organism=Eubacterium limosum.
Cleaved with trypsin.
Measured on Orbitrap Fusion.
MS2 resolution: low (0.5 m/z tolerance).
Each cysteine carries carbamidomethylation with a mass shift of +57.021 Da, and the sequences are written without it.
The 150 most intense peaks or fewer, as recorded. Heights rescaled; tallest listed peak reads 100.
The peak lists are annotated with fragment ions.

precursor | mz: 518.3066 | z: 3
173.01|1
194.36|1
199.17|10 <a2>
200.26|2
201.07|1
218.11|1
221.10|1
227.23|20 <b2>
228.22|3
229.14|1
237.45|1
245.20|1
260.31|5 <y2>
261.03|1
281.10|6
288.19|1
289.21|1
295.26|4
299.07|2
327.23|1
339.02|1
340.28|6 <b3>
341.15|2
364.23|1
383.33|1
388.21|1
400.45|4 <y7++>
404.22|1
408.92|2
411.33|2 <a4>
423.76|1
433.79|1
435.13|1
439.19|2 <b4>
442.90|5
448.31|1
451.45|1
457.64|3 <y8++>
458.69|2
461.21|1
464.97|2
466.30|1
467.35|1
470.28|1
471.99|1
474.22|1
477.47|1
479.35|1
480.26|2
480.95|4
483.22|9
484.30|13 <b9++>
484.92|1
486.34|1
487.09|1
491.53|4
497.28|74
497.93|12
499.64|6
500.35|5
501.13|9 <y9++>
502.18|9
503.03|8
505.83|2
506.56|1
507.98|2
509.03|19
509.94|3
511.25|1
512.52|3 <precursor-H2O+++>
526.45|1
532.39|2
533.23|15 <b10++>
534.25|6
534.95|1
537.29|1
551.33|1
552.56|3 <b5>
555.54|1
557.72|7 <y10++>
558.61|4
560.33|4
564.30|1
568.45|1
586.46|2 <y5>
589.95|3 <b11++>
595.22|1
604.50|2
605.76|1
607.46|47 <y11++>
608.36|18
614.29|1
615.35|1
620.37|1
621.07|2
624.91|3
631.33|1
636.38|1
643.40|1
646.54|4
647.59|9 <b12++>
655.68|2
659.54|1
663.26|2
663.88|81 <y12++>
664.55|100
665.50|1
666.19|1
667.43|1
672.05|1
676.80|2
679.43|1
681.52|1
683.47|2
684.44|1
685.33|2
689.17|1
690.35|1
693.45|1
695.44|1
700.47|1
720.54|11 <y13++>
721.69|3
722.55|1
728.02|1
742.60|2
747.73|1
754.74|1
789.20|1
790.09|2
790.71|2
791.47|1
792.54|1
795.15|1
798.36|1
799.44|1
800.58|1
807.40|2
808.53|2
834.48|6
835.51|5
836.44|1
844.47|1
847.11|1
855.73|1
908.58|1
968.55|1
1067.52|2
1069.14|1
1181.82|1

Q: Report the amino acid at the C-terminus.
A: Lysine, K.

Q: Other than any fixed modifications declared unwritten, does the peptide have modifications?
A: The answer is no.

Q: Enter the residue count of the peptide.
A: Residue count: 14.

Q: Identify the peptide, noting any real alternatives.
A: ILIVLSDGRPNDIK, probability 99%

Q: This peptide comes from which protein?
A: Nitric oxide reductase activation-like protein (PTZ04_16990, A0ABT5USU7), residues 497 to 510 (other genes whose proteins hold it: 2).